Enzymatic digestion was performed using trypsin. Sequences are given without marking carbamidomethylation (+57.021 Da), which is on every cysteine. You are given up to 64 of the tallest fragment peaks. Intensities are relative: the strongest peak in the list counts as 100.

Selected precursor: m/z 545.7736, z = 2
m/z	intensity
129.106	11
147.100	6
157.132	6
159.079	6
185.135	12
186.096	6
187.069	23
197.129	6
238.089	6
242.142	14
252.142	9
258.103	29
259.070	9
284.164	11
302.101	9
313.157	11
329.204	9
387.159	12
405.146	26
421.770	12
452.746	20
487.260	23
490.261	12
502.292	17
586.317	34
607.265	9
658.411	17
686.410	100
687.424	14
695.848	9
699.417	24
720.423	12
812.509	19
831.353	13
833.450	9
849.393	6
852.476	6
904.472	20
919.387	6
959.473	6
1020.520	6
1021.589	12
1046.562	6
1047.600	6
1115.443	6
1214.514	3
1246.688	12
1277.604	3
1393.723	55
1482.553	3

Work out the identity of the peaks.
* 686.410 = y6
* 833.450 = y7
* 904.472 = y8
* 452.746 = y8^2
* 187.069 = b2
* 258.103 = b3
* 405.146 = b4
* 831.353 = b8
* 959.473 = b9
* 159.079 = a2
* 687.424 = y6 M+1

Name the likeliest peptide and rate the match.
1) GEAM[+15.9949]PSELKL (prob. 99%)

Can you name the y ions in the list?
y6, y7 and y8.

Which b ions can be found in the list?
b2, b3, b4, b8 and b9.